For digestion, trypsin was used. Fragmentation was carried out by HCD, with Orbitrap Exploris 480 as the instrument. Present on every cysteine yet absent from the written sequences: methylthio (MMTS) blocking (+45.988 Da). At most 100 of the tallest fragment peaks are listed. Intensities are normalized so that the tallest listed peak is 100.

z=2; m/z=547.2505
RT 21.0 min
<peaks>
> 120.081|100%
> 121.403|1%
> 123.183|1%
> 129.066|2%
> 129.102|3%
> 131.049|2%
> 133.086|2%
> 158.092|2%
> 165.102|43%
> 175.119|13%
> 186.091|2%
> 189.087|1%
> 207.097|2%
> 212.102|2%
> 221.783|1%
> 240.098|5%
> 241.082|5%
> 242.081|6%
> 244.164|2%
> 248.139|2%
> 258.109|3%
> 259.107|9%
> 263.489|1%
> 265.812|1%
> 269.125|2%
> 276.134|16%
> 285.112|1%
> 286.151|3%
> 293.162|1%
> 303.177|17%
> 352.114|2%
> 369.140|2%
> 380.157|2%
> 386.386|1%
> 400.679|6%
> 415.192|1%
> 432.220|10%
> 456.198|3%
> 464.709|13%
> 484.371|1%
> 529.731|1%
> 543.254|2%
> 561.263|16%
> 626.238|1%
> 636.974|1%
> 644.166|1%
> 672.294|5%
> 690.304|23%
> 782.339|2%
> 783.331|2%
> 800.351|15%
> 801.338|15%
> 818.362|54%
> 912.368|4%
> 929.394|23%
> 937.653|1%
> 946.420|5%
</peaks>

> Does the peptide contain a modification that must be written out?
No, there is none to report.

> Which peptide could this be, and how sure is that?
FQQEEEQR (secure, 99%)

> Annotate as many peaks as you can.
F immonium (120.08), y(1)-NH3 (158.09), y(1) (175.12), int QE-H2O (240.10), a(2) (248.14), int QE (258.11), b(2)-NH3 (259.11), b(2) (276.13), y(2)-NH3 (286.15), y(2) (303.18), y(6)-H2O++ (400.68), y(3)-NH3 (415.19), y(3) (432.22), y(7)-H2O++ (464.71), y(4)-H2O (543.25), y(4) (561.26), y(5)-H2O (672.29), y(5) (690.30), y(6)-H2O (800.35), y(6)-NH3 (801.34), y(6) (818.36), y(7)-NH3 (929.39), y(7) (946.42)

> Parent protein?
26S proteasome non-ATPase regulatory subunit 4 homolog (Mp_5g18070, A0AAF6BJK2), residues 400 to 407; it is shared, with other genes numbering 1.